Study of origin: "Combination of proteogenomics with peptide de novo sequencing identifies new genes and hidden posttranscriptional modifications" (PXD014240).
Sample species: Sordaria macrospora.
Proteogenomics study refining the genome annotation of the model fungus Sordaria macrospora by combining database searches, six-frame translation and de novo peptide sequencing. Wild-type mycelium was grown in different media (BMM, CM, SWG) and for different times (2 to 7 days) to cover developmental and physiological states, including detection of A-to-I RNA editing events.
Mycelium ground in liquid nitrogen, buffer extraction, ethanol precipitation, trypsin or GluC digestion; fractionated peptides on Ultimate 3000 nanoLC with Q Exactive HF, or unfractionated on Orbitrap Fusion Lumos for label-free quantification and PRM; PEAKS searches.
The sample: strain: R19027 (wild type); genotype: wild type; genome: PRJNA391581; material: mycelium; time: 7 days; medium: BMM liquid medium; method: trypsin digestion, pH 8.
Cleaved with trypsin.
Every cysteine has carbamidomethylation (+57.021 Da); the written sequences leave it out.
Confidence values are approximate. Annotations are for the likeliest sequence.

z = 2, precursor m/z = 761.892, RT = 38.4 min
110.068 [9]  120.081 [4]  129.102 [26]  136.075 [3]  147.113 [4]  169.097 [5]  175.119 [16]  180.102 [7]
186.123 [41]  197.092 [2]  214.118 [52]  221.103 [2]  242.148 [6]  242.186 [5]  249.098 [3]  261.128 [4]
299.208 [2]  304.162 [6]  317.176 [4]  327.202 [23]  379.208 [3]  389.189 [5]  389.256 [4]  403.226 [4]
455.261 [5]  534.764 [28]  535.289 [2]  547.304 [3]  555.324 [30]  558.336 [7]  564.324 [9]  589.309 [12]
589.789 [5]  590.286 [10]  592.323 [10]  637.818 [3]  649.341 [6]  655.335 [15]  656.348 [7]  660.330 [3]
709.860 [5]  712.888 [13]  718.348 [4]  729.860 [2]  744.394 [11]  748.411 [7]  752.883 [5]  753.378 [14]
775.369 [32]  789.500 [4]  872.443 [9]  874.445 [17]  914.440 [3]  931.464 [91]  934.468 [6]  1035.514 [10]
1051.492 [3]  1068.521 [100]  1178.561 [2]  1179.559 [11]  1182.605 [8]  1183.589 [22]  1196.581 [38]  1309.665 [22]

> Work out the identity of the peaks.
m/z 175.119: y1
m/z 304.162: y2
m/z 403.226: y3
m/z 589.309: y4
m/z 718.348: y5
m/z 775.369: y6
m/z 874.445: y7
m/z 931.464: y8
m/z 1068.521: y9
m/z 534.764: y9^2
m/z 1196.581: y10
m/z 1309.665: y11
m/z 655.335: y11^2
m/z 214.118: b2
m/z 327.202: b3
m/z 455.261: b4
m/z 592.323: b5
m/z 649.341: b6
m/z 748.411: b7
m/z 934.468: b9
m/z 914.440: y8-17
m/z 1051.492: y9-17
m/z 1178.561: y10-18
m/z 1179.559: y10-17
m/z 589.789: y10-18^2
m/z 590.286: y10-17^2
m/z 197.092: b2-17
m/z 186.123: a2
m/z 299.208: a3
m/z 564.324: a5
m/z 752.883: prec-18^2
m/z 753.378: prec-17^2
m/z 242.148: int LQ
m/z 379.208: int LQH

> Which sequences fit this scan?
NVLQHGVGEWVER 99%